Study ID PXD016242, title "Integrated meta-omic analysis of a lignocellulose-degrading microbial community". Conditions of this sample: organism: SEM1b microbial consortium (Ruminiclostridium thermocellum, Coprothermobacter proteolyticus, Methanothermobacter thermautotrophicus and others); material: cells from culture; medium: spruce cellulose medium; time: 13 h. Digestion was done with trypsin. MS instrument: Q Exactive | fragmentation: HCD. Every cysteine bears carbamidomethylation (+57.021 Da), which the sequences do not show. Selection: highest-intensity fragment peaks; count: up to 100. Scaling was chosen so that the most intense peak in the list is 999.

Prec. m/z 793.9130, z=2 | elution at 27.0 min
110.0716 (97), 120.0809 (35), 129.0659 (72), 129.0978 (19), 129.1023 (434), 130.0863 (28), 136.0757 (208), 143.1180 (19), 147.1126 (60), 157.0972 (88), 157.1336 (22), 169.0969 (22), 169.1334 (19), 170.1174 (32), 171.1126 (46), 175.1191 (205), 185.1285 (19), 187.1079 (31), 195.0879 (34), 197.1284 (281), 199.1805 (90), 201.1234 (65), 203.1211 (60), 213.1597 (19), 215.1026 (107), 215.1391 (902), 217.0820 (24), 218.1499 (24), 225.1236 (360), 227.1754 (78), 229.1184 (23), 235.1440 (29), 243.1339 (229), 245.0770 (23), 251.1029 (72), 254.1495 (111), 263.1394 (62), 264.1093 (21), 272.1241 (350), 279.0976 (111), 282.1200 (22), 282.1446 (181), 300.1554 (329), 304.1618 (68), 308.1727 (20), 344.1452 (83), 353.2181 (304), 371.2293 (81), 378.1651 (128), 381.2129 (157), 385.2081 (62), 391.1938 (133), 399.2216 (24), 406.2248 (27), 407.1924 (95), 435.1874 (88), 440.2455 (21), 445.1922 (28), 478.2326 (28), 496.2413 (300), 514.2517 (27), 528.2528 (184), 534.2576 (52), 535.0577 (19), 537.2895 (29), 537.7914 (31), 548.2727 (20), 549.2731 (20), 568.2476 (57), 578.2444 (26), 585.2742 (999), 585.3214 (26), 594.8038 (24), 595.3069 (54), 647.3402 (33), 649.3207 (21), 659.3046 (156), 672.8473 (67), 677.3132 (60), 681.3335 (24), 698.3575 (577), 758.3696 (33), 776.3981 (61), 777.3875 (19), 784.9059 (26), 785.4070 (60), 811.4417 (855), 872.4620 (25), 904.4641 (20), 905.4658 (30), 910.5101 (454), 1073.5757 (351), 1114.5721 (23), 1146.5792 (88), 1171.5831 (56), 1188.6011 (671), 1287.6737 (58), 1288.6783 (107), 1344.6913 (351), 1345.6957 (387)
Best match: ELGVDYVIIGHSER 70%; EIGVDYVLIGHSER 30%
The sequence fits with Ile and with Leu.
Interpreted peaks (best match): 110.0716 [imm(H)] | 129.1023 [GV-CO internal] | 136.0757 [imm(Y)] | 143.1180 [LG-CO internal] | 157.0972 [GV internal] | 171.1126 [LG internal] | 175.1191 [y1+] | 187.1079 [VD-CO internal] | 195.0879 [GH internal] | 199.1805 [II-CO internal] | 213.1597 [VI internal] | 215.1026 [VD internal] | 215.1391 [a2+] | 217.0820 [SE internal] | 225.1236 [b2-H2O+] | 227.1754 [II internal] | 235.1440 [YV-CO internal] | 243.1339 [b2+] | 251.1029 [DY-CO internal] | 263.1394 [YV internal] | 264.1093 [GHS-H2O internal] | 272.1241 [GVD internal] | 279.0976 [DY internal] | 282.1200 [GHS internal] | 282.1446 [b3-H2O+] | 300.1554 [b3+] | 304.1618 [y2+] | 308.1727 [IGH internal] | 371.2293 [a4+] | 378.1651 [VDY internal] | 381.2129 [b4-H2O+] | 385.2081 [LGVD internal] | 391.1938 [y3+] | 399.2216 [b4+] | 406.2248 [y7++] | 435.1874 [GVDY internal] | 496.2413 [b5-H2O+] | 514.2517 [b5+] | 528.2528 [y4+] | 537.2895 [y9++] | 537.7914 [y9++ M+1] | 568.2476 [y5-NH3+] | 585.2742 [y5+] | 594.8038 [y10++] | 649.3207 [a6+] | 659.3046 [b6-H2O+] | 672.8473 [y12++] | 677.3132 [b6+] | 681.3335 [y6-NH3+] | 698.3575 [y6+] | 758.3696 [b7-H2O+] | 784.9059 [parent-H2O++] | 785.4070 [parent-NH3++] | 811.4417 [y7+] | 910.5101 [y8+] | 1073.5757 [y9+] | 1171.5831 [y10-NH3+] | 1188.6011 [y10+] | 1287.6737 [y11+] | 1344.6913 [y12+] | 1345.6957 [y12+ M+1]